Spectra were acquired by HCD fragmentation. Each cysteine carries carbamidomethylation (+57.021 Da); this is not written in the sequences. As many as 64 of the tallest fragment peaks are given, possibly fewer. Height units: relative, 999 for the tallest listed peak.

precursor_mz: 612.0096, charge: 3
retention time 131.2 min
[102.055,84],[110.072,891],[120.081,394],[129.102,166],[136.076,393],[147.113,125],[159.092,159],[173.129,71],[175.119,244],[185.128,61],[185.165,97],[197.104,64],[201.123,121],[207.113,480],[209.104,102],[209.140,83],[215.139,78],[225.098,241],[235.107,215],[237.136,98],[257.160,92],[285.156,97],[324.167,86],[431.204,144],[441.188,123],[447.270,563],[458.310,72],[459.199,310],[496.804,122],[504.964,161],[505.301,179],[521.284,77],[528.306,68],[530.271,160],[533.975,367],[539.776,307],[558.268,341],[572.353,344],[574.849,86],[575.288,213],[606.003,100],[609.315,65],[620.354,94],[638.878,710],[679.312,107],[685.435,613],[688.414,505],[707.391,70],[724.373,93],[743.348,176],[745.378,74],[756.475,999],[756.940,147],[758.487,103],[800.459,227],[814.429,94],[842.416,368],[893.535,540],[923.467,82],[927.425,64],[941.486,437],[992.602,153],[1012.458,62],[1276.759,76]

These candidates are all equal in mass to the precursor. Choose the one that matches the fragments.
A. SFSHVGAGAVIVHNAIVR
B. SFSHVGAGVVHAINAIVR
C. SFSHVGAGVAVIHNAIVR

Answer B: SFSHVGAGVVHAINAIVR. Ion matches (b and y): 14 for A, 23 for B and 17 for C.

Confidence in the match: secure, 99%
Explained peaks:
175.119 y1
458.310 y4
572.353 y5
685.435 y6
756.475 y7
893.535 y8
447.270 y8²⁺
992.602 y9
496.804 y9²⁺
574.849 y11²⁺
1276.759 y13
638.878 y13²⁺
688.414 y14²⁺
756.940 y15²⁺
504.964 y15³⁺
800.459 y16²⁺
533.975 y16³⁺
235.107 b2
459.199 b4
558.268 b5
743.348 b8
842.416 b9
941.486 b10
539.776 b11²⁺
724.373 b15²⁺
257.160 y2-NH3
441.188 b4-H2O
923.467 b10-H2O
207.113 a2
431.204 a4
530.271 a5
606.003 p-H2O³⁺
185.128 internal AI
197.104 internal SH-CO
209.104 internal HA
209.140 internal HV-CO
225.098 internal SH
237.136 internal HV
285.156 internal VGAG
324.167 internal SHV
110.072 immonium H
120.081 immonium F
505.301 y15³⁺ iso1